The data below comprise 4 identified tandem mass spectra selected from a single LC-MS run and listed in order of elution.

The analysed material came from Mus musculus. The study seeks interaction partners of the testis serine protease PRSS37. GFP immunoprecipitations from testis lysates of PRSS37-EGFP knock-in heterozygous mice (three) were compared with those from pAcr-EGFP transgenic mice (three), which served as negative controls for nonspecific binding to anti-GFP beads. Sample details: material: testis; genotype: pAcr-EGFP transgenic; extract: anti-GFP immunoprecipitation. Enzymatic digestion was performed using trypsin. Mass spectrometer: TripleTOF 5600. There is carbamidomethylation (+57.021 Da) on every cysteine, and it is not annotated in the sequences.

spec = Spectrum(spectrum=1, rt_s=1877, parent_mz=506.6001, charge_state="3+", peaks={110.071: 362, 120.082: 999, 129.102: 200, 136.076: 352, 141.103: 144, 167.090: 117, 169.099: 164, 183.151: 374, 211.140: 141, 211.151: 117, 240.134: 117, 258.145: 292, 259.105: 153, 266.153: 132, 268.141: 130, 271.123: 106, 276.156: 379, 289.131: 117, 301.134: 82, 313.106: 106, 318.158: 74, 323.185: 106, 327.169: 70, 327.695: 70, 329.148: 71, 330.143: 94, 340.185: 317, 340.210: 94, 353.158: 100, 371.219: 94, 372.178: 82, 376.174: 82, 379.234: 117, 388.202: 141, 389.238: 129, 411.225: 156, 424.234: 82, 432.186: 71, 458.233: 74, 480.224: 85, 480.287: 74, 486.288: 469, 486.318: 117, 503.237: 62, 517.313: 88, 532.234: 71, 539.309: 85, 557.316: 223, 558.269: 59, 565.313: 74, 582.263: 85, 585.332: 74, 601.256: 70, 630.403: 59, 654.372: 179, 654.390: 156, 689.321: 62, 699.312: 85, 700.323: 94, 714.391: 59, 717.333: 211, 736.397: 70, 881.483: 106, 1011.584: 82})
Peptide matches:
- CKVNSGAFPAPIEK [99%]
Monoisotopic mass: 1516.7708 Da
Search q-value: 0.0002
Labelled peaks: 120.082 -> immonium F | 486.288 -> y4 | 276.156 -> y2 | 340.185 -> PIE internal | 258.145 -> y2-H2O | 717.333 -> b7 | 129.102 -> y1-H2O | 411.225 -> APIE internal | 654.390 -> y6 | 259.105 -> NSG internal | 388.202 -> b3 | 389.238 -> y3 | 289.131 -> b2 | 379.234 -> PAPI internal | 271.123 -> b2-H2O | 330.143 -> NSGA internal | 539.309 -> y5-H2O | 699.312 -> b7-H2O | 327.695 -> y6++

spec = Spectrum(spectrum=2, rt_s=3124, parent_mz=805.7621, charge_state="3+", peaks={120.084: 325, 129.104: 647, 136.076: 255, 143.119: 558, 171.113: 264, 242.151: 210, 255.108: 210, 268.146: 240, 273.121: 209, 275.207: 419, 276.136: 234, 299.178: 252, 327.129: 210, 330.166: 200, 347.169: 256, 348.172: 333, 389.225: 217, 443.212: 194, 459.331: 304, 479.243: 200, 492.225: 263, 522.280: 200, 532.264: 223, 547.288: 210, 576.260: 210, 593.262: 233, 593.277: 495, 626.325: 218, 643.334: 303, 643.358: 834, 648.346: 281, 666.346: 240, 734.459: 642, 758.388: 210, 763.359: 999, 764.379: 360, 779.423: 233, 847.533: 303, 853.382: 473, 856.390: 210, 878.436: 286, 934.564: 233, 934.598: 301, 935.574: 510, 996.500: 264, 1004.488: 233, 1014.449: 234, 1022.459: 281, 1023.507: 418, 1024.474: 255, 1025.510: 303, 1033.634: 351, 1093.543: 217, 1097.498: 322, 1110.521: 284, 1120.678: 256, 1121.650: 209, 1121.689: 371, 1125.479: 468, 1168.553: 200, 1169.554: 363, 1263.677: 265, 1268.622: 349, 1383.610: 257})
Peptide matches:
- AVTGYRDPYSGQSVSLFQALKK [99%]
Monoisotopic mass: 2414.2594 Da
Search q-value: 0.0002
Source protein: Plectin (Plec, Q9QXS1)
Residues: 3245-3266
Labelled peaks: 763.359 -> b7 | 734.459 -> y6 | 143.119 -> a2 | 275.207 -> y2 | 1023.507 -> b9 | 1033.634 -> y9 | 459.331 -> y4 | 847.533 -> y7 | 1110.521 -> b10 | 648.346 -> b6 | 171.113 -> b2 | 347.169 -> FQA internal | 1120.678 -> y10 | 136.076 -> immonium Y | 934.564 -> y8 | 255.108 -> SGQ-H2O internal | 273.121 -> SGQ internal

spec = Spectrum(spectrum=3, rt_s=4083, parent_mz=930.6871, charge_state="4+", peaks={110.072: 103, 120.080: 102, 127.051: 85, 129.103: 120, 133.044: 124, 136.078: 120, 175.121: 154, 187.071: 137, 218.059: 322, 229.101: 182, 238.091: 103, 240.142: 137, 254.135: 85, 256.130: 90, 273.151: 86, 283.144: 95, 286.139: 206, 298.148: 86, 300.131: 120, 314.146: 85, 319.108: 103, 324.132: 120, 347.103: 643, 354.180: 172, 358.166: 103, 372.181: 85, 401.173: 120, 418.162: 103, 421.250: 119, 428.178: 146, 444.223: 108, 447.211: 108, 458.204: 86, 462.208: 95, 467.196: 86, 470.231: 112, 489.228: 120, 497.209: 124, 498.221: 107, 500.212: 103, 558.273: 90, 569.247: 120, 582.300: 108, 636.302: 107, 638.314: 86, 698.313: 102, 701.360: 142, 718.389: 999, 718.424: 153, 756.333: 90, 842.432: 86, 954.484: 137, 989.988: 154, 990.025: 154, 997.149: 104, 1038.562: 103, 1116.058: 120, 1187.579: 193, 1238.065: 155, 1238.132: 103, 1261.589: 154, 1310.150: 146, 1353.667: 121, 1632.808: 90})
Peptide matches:
- CGEVGEVGGGGAAGSPFHDAFQYVFSFRDPAEVFR [90%]
Monoisotopic mass: 3718.6899 Da
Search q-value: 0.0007
Source protein: DnaJ homolog subfamily B member 3 (Dnajb3, O35723)
Residues: 68-102
Labelled peaks: 718.389 -> y6 | 347.103 -> b3 | 218.059 -> b2 | 286.139 -> GEV internal | 175.121 -> y1 | 989.988 -> y16++ | 1310.150 -> y22++ | 701.360 -> y6-NH3 | 187.071 -> GE internal | 954.484 -> y15++ | 133.044 -> a1 | 1353.667 -> y11-NH3 | 136.078 -> immonium Y | 324.132 -> HDA internal | 1116.058 -> y18++ | 421.250 -> y3 | 997.149 -> y28+++ | 110.072 -> immonium H | 319.108 -> a3 | 120.080 -> immonium F | 1632.808 -> y13

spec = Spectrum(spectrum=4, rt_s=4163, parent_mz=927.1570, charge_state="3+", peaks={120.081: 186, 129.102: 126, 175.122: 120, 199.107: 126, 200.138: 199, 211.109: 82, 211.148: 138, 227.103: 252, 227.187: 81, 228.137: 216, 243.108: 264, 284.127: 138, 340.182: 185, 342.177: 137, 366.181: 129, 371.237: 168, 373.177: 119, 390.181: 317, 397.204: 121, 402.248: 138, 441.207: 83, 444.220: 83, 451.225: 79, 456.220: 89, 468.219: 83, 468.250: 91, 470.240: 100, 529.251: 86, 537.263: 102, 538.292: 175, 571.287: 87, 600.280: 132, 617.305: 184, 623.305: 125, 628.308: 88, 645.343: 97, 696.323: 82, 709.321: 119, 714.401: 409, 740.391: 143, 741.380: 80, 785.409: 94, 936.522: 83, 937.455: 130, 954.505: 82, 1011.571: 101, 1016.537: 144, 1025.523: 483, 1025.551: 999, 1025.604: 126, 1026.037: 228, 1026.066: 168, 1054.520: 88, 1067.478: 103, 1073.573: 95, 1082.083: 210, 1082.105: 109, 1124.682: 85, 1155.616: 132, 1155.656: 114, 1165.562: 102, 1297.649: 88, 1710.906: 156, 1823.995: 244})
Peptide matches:
- NLNQFLPELPADLASILERNENLR [90%]
Monoisotopic mass: 2778.4664 Da
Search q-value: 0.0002
Source protein: Centriolin (Cntrl, A2AL36)
Residues: 2177-2200
Labelled peaks: 1025.551 -> y18++ | 714.401 -> y12++ | 390.181 -> NQF internal | 1823.995 -> y16 | 228.137 -> b2 | 1082.083 -> y19++ | 200.138 -> a2 | 120.081 -> immonium F | 617.305 -> b5 | 1710.906 -> y15 | 1016.537 -> y18-H2O++ | 284.127 -> PAD internal | 402.248 -> y3 | 342.177 -> b3 | 600.280 -> b5-NH3 | 1155.616 -> y20++ | 623.305 -> PELPAD internal | 470.240 -> b4 | 645.343 -> y5 | 1073.573 -> y19-NH3++ | 628.308 -> y5-NH3 | 211.109 -> b2-NH3